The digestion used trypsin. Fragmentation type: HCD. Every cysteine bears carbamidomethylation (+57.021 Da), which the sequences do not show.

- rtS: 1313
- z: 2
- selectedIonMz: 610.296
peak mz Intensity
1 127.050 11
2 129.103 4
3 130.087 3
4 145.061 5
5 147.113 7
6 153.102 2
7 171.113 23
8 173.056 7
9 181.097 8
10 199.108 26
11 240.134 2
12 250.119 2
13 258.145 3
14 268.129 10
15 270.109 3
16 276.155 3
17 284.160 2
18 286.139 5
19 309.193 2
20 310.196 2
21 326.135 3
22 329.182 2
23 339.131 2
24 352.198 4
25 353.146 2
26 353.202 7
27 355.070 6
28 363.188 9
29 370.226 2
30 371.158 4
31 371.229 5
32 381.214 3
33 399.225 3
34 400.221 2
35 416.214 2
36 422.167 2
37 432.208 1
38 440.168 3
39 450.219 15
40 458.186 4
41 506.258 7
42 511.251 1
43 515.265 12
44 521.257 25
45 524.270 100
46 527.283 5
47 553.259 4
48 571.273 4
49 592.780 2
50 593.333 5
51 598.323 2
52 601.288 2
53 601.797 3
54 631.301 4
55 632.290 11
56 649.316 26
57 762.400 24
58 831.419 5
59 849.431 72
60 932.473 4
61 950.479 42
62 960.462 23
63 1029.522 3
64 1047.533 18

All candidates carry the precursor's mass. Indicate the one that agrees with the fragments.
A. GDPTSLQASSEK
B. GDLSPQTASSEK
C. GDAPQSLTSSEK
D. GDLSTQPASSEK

The peptide is GDPTSLQASSEK (A). How many b and y ions does each candidate match? 16 for A, 9 for B, 7 for C and 9 for D.

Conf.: 99%
Identified fragments:
y1-H2O 129.103
y1-NH3 130.087
a2 145.061
y1 147.113
int(PT-CO) 171.113
b2 173.056
int(PT-H2O) 181.097
int(PT) 199.108
y2-H2O 258.145
int(PTS-H2O) 268.129
b3 270.109
y2 276.155
int(PTS) 286.139
int(SLQ) 329.182
b4-H2O 353.146
y3 363.188
b4 371.158
int(PTSL) 399.225
int(SLQA) 400.221
y8-H2O^2+ 416.214
y4-H2O 432.208
y4 450.219
b5 458.186
y10-H2O^2+ 515.265
y5 521.257
y10^2+ 524.270
int(PTSLQ) 527.283
b6-H2O 553.259
b6 571.273
int(PTSLQA) 598.323
precursor-H2O^2+ 601.288
y6-H2O 631.301
y6-NH3 632.290
y6 649.316
y7 762.400
y8-H2O 831.419
y8 849.431
y9-H2O 932.473
y9 950.479
y10-H2O 1029.522
y10 1047.533